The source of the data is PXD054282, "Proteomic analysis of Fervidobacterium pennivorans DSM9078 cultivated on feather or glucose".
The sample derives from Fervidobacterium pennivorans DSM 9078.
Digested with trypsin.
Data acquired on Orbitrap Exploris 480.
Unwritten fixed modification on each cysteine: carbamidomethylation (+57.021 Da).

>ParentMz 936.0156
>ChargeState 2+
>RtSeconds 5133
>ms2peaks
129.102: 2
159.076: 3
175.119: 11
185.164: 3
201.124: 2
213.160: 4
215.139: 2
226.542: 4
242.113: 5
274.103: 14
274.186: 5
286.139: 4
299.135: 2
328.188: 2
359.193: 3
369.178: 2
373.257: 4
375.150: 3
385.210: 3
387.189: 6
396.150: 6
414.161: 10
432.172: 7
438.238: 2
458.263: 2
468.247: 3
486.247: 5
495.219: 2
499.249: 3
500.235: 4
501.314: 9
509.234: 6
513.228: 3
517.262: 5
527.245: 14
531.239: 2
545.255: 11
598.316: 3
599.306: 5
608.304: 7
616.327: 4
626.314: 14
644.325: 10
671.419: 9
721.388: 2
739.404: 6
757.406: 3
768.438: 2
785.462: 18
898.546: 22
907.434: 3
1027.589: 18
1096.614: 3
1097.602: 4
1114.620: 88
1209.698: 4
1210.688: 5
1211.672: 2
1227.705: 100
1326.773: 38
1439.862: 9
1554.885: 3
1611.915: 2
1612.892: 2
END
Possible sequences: {"GTTGDLVISEINGIQVVR": "99%"}
Modified residues: none
Mass error: +0.4 ppm
Matched intensity: 87%
Bonds covered: 15 of 17
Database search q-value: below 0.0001
Protein match: Amino acid ABC transporter substrate-binding protein, PAAT family (Ferpe_1208, H9UCQ3)
Protein's organism: Fervidobacterium pennivorans
Observed mass: 1870.017 Da
Peptide ends: one end was not made by the enzyme
Fragment assignments: 1227.705 is y11 | 1114.620 is y10 | 1326.773 is y12 | 898.546 is y8 | 785.462 is y7 | 1027.589 is y9 | 527.245 is b6-H2O | 274.103 is internal TGD | 626.314 is b7-H2O | 175.119 is y1 | 545.255 is b6 | 644.325 is b7 | 414.161 is b5-H2O | 671.419 is y6 | 501.314 is y4 | 1439.862 is y13 | 432.172 is b5 | 387.189 is internal TGDL | 739.404 is b8-H2O | 1210.688 is y11-NH3 | 274.186 is y2 | 242.113 is b3-H2O | 517.262 is a6 | 616.327 is a7 | 373.257 is y3 | 286.139 is internal GDL | 1209.698 is y11-H2O | 1097.602 is y10-NH3 | 213.160 is internal LV | 159.076 is b2 | 385.210 is internal GDLV | 185.164 is internal LV-CO | 375.150 is internal TTGD | 1554.885 is y14 | 1096.614 is y10-H2O | 757.406 is b8 | 1611.915 is y15 | 299.135 is b4-H2O | 768.438 is y7-NH3 | 201.124 is internal IS | 328.188 is internal DLV